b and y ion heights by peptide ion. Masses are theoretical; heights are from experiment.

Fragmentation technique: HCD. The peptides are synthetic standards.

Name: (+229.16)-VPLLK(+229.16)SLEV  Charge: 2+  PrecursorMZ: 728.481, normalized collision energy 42
329.2386 999 b1+
426.2914 60 b2+
505.3623 70 b5++
539.3754 120 b3+
548.8784 80 b6++
605.4204 30 b7++
652.4595 90 b4+
669.9417 40 b8++
804.5028 150 y5+
917.5869 110 y6+
1030.6710 50 y7+
1127.7238 420 y8+

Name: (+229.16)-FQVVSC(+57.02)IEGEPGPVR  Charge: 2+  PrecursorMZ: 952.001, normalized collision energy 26
175.1190 140 y1+
371.2401 10 y3+
377.2386 300 b1+
428.2616 10 y4+
505.2972 280 b2+
525.3143 999 y5+
604.3656 330 b3+
650.3217 20 y12++
654.3569 20 y6+
703.4340 360 b4+
711.3784 370 y7+
790.4661 100 b5+
840.4210 80 y8+
1063.5808 90 b7+
1113.5358 80 y10+
1192.6234 260 b8+
1200.5677 320 y11+
1299.6361 290 y12+
1378.6874 639 b10+
1398.7046 130 y13+
1526.7632 180 y14+
1532.7616 20 b12+
1728.8828 30 b14+

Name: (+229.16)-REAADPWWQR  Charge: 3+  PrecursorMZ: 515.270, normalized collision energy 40
175.1190 150 y1+
193.6393 30 b1++
258.1606 60 b2++
293.6791 40 b3++
303.1775 40 y2+
329.1977 60 b4++
386.2713 10 b1+
386.7112 999 b5++
435.2375 60 b6++
489.2568 120 y3+
528.2772 40 b7++
586.3510 10 b3+
657.3881 30 b4+
675.3362 60 y4+
772.3889 360 y5+

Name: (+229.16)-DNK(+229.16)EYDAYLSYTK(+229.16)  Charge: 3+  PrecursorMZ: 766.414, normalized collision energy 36
345.1971 100 b1+
376.2757 250 y1+
408.7526 40 b3++
473.2739 130 b4++
477.3234 230 y2+
554.8056 70 b5++
612.3190 999 b6++
640.3867 200 y3+
647.8376 420 b7++
727.4188 450 y4+
729.3693 480 b8++
785.9113 170 b9++
829.4273 110 b10++
840.5028 220 y5+
910.9590 20 b11++
920.0007 10 y11++
945.5406 20 b4+
961.4828 10 b12++
977.0221 70 y12++
1003.5662 100 y6+
1074.6033 200 y7+
1108.6039 20 b5+
1189.6302 50 y8+
1223.6309 80 b6+
1294.6680 40 b7+
1352.6936 30 y9+
1457.7313 30 b8+
1570.8153 10 b9+

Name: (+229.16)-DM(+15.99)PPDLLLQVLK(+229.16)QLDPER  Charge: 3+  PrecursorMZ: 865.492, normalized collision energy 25
175.1190 60 y1+
345.1971 30 b1+
401.2143 759 y3+
492.2325 40 b2+
516.2413 30 y4+
727.9301 10 y10++
801.3651 50 b5+
897.5562 80 y13++
919.5467 40 b12++
983.5760 20 b13++
1027.5332 20 b7+
1040.1180 40 b14++
1052.1224 50 y16++
1097.6315 999 b15++
1125.6401 30 y17++

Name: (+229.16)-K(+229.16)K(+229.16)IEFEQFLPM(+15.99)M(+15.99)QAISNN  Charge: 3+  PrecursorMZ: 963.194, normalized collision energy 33
133.0608 50 y1+
247.1037 90 y2+
334.1357 120 y3+
447.2198 40 y4+
472.8466 10 b2++
518.2569 10 y5+
529.3887 20 b3++
587.4281 10 b1+
593.9100 50 b4++
667.4442 20 b5++
731.9655 100 b6++
795.9948 250 b7++
869.5290 549 b8++
926.0710 999 b9++
974.5974 20 b10++
1037.4391 20 y9+
1048.1151 60 b11++
1121.6328 30 b12++
1185.6621 20 b13++
1221.1807 30 b14++

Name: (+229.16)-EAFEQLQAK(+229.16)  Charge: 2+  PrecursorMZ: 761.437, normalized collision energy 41
359.2128 999 b1+
376.2757 480 y1+
430.2499 789 b2+
447.3128 430 y2+
575.3714 270 y3+
577.3184 509 b3+
688.4555 170 y4+
706.3609 719 b4+
816.5141 90 y5+
834.4195 619 b5+
945.5566 60 y6+
947.5035 180 b6+
1075.5621 120 b7+
1092.6251 20 y7+
1146.5992 40 b8+
1163.6622 40 y8+

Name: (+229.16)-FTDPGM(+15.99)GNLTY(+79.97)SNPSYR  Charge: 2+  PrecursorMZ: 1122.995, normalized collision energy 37
175.1190 100 y1+
338.1823 40 y2+
377.2386 160 b1+
425.2143 20 y3+
478.2863 100 b2+
522.2671 180 y4+
593.3132 999 b3+
636.3100 40 y5+
723.3420 30 y6+
747.3875 40 b5+
966.3717 30 y7+
1065.4873 10 b8+
1067.4193 40 y8+
1180.5034 20 y9+
1294.5464 10 y10+
1351.5679 40 y11+
1652.6775 20 y14+

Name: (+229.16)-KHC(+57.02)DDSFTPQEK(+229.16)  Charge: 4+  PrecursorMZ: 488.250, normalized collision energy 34
248.1657 80 b2++
317.1921 30 y3++
328.1810 170 b3++
365.7185 559 y4++
376.2757 559 y1+
385.6945 130 b4++
407.5238 40 b8+++
443.2079 490 b5++
486.7240 769 b6++
495.3241 300 b2+
505.3183 999 y2+
560.2582 340 b7++
610.7820 230 b8++
633.3769 280 y3+
655.3547 60 b3+
730.4297 180 y4+
770.3817 30 b4+
885.4086 30 b5+

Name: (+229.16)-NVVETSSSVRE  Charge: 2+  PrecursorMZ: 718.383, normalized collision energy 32
304.1616 97 y2+
344.2131 779 b1+
403.2299 122 y3+
443.2816 767 b2+
542.3500 512 b3+
577.2940 85 y5+
644.8566 792 b10++
664.3260 219 y6+
671.3926 853 b4+
765.3737 865 y7+
772.4402 341 b5+
859.4723 280 b6+
894.4163 731 y8+
946.5043 146 b7+
993.4847 999 y9+
1033.5364 366 b8+
1092.5531 695 y10+
1132.6047 219 b9+

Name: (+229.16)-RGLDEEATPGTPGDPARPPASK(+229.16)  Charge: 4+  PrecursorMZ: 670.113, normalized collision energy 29
336.2055 210 b4++
364.7289 40 y5++
376.2757 10 y1+
400.7268 40 b5++
441.2524 100 y11+++
465.2481 110 b6++
474.9349 20 y12+++
500.7667 140 b7++
526.2930 80 y14+++
526.8243 999 y8++
551.2905 310 b8++
559.9756 20 y15+++
584.3378 30 y9++
599.8169 10 b9++
612.8485 50 y10++
628.3276 60 b10++
631.3976 20 y4+
650.6675 20 b17+++
661.3749 410 y11++
678.8515 110 b11++
711.8987 30 y12++
728.4504 120 y5+
740.4095 90 y13++
788.9359 330 y14++
800.4464 10 b5+
813.4020 210 b14++
839.4597 30 y15++
874.9783 10 y16++
929.4890 40 b6+
1000.5261 50 b7+
1004.0209 20 y18++
1052.6414 20 y8+
1101.5737 120 b8+
1356.6957 20 b11+

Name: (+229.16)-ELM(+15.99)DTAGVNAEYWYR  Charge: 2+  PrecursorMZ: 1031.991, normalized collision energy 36
175.1190 356 y1+
338.1823 85 y2+
359.2128 999 b1+
472.2969 406 b2+
524.2616 102 y3+
619.3323 34 b3+
687.3250 406 y4+
734.3592 102 b4+
816.3675 51 y5+
835.4069 34 b5+
887.4046 85 y6+
906.4440 34 b6+
963.4655 68 b7+
1001.4476 119 y7+
1062.5339 51 b8+
1100.5160 34 y8+
1157.5375 135 y9+
1228.5746 203 y10+
1329.6222 372 y11+
1444.6492 85 y12+